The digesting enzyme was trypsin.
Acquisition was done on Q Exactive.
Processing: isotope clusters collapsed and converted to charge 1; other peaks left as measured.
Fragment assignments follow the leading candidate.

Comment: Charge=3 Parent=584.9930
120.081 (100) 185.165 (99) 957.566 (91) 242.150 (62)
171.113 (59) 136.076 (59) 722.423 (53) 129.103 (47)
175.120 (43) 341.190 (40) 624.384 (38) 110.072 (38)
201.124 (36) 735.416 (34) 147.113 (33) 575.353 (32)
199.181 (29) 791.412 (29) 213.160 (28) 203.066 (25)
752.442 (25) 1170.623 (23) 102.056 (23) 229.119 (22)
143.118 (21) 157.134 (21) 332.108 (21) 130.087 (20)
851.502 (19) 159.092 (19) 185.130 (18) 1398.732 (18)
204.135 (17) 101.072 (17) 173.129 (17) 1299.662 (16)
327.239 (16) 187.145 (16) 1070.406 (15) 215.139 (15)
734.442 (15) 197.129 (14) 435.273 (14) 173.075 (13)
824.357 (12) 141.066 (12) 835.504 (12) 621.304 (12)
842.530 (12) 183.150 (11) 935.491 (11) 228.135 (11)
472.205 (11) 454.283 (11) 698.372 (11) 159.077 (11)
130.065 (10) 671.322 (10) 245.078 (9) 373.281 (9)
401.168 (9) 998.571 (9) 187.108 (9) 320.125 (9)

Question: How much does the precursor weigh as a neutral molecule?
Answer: The expression (m/z − 1.00728) × 3 evaluates to 1751.957 Da.

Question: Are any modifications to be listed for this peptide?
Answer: None.

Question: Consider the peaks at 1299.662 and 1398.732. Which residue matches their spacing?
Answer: Peak-to-peak difference 99.070; matches valine (V), residue mass 99.068.

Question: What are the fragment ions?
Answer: {"immonium F": 120.081, "b3": 242.150, "b2": 171.113, "y1-H2O": 129.103, "y3": 341.190, "y6": 624.384, "immonium H": 110.072, "y7-NH3": 735.416, "y1": 147.113, "y7": 752.442, "y11": 1170.623, "immonium E": 102.056, "a2": 143.118, "y1-NH3": 130.087, "y8": 851.502, "y13": 1398.732, "y2": 204.135, "immonium Q": 101.072, "y12": 1299.662, "y4": 454.283, "int. VEGD": 401.168, "y9": 998.571, "y2-NH3": 187.108, "int. GDF": 320.125}

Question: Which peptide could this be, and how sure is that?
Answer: LGAIVEGDFVQGLIHGK (very high)

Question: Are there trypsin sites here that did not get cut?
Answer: No site was missed.

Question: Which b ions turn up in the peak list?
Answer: b2 and b3.

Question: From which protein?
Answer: FYVE-type domain-containing protein (Tb07.8P12.780, Q57U01), residues 299 to 315.